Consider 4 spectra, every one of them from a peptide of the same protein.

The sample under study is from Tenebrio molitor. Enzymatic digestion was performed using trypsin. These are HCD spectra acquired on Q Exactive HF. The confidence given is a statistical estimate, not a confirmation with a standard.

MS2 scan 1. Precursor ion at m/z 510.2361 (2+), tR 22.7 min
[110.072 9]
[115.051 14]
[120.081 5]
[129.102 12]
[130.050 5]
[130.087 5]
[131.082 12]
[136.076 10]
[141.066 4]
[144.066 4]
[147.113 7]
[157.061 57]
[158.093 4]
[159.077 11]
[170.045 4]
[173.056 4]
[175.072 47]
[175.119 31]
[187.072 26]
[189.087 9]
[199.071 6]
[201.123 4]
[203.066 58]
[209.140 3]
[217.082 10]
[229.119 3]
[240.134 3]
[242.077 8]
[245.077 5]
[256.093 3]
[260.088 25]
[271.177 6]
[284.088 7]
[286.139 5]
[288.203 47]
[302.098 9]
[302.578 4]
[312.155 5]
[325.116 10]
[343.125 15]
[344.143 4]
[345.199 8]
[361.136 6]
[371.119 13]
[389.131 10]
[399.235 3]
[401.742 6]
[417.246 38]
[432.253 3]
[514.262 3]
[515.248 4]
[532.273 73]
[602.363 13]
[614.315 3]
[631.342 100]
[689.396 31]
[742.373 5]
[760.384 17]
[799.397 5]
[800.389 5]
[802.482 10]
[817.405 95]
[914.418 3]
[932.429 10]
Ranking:
- SDGEVDEIR	99%
Assignments:
- y1-NH3, 158.093
- internal-GE-CO, 159.077
- internal-DG, 173.056
- a2, 175.072
- y1, 175.119
- internal-GE, 187.072
- internal-EV-CO, 201.123
- b2, 203.066
- internal-EV, 229.119
- b3-H2O, 242.077
- internal-DE, 245.077
- b3, 260.088
- y2-NH3, 271.177
- internal-DGE-H2O, 284.088
- internal-GEV, 286.139
- y2, 288.203
- internal-DGE, 302.098
- internal-EVD, 344.143
- a4, 361.136
- b4-H2O, 371.119
- b4, 389.131
- y3-H2O, 399.235
- y3, 417.246
- y4-H2O, 514.262
- y4-NH3, 515.248
- y4, 532.273
- y5-NH3, 614.315
- y5, 631.342
- y6-H2O, 742.373
- y6, 760.384
- y7-H2O, 799.397
- y7, 817.405
- y8-H2O, 914.418
- y8, 932.429
Likely interfering peptide: DTLSGLKER, 2+, precursor 509.78. Ions: b2 217.082, y3 432.253, y5 602.363, y6 689.396, y7 802.482

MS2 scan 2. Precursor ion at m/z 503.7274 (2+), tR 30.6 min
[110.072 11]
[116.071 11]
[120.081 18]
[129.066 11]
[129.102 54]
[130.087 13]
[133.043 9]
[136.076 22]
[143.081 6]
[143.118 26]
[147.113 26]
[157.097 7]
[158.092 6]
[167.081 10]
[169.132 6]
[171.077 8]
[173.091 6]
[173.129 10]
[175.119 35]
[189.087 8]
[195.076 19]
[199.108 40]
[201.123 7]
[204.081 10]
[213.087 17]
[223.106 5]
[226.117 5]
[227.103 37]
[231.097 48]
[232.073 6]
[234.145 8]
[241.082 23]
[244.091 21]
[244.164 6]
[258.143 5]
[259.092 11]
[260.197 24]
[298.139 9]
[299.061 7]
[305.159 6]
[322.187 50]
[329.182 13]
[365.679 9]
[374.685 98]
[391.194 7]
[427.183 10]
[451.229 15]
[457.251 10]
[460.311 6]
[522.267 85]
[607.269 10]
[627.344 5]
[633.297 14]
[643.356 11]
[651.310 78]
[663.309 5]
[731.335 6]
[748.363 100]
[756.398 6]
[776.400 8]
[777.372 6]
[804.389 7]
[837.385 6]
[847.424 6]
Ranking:
- EEPEAEFR	99%
Assignments:
- F immonium, 120.081
- y1-NH3, 158.092
- y1, 175.119
- internal-EP-CO, 199.108
- internal-EP, 227.103
- a2, 231.097
- b2-H2O, 241.082
- b2, 259.092
- internal-PEA, 298.139
- y2-NH3, 305.159
- y2, 322.187
- y6-H2O++, 365.679
- y6++, 374.685
- internal-EPEA, 427.183
- y3, 451.229
- y4, 522.267
- y5-H2O, 633.297
- y5, 651.310
- y6-NH3, 731.335
- y6, 748.363

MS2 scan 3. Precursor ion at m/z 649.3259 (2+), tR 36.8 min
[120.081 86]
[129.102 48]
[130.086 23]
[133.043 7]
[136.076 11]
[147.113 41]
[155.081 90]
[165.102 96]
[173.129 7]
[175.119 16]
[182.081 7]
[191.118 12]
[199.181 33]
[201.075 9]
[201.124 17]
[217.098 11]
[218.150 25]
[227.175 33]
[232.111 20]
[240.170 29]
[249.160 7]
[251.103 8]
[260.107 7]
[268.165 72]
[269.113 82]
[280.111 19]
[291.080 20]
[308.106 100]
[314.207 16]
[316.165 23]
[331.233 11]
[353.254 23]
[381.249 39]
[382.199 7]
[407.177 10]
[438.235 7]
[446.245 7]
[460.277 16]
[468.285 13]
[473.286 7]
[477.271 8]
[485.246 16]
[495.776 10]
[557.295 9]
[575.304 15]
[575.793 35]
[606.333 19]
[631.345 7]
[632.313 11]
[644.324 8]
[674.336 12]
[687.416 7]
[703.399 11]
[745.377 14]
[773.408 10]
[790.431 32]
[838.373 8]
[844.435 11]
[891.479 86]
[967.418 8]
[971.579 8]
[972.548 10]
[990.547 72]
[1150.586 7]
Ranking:
- FC(+57.02)VTSKDELAK	99%
Assignments:
- F immonium, 120.081
- y1-H2O, 129.102
- y1-NH3, 130.086
- C(cam) immonium, 133.043
- y1, 147.113
- y2-NH3, 201.124
- y2, 218.150
- internal-C(+57.02)V-CO, 232.111
- internal-C(+57.02)V, 260.107
- a2, 280.111
- b2, 308.106
- y3-NH3, 314.207
- y3, 331.233
- b3, 407.177
- y8++, 446.245
- y4, 460.277
- y9++, 495.776
- y5-H2O, 557.295
- y5, 575.304
- y10++, 575.793
- y6, 703.399
- y7-NH3, 773.408
- y7, 790.431
- b7, 838.373
- y8, 891.479
- b8, 967.418
- y9, 990.547
- y10, 1150.586

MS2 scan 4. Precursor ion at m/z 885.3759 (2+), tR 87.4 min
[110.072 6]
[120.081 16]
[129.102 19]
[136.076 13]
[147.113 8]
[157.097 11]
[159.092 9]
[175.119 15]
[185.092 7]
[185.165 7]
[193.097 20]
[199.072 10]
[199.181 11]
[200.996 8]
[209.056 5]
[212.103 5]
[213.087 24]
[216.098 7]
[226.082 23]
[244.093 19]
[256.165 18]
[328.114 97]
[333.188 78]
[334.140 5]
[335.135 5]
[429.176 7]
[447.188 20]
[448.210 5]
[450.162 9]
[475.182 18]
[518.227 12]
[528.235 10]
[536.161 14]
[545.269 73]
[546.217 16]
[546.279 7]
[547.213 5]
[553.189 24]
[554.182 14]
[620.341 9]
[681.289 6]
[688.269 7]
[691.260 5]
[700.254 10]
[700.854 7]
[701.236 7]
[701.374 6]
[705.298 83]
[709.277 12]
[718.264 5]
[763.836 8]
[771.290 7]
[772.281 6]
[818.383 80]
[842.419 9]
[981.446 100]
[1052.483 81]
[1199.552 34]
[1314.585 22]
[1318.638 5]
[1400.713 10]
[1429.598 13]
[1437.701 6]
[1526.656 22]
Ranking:
- ENPDDFAYLC(+57.02)PDGTR	99%
Assignments:
- F immonium, 120.081
- Y immonium, 136.076
- y1, 175.119
- internal-PD-CO, 185.092
- internal-NP, 212.103
- internal-PD, 213.087
- a2, 216.098
- b2-H2O, 226.082
- b2, 244.093
- internal-PDD, 328.114
- y3, 333.188
- internal-DFA, 334.140
- internal-PDDF, 475.182
- y9-NH3++, 518.227
- y5, 545.269
- internal-PDDFA, 546.217
- b5-H2O, 553.189
- y6-NH3, 688.269
- b6-H2O, 700.254
- b6-NH3, 701.236
- y6, 705.298
- b6, 718.264
- y13++, 763.836
- b7-H2O, 771.290
- b7-NH3, 772.281
- y7, 818.383
- y8, 981.446
- y9, 1052.483
- y10, 1199.552
- y11, 1314.585
- y12, 1429.598
- y13, 1526.656

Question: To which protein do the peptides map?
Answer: Transferrin-like domain-containing protein (GEV33_008718, A0A8J6LC27).

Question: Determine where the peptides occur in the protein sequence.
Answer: EEPEAEFR (398-405), ENPDDFAYLCPDGTR (560-574), FCVTSKDELAK (670-680), SDGEVDEIR (942-950).

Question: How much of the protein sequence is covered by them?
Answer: 4% of the protein: 43 of 1012 residues.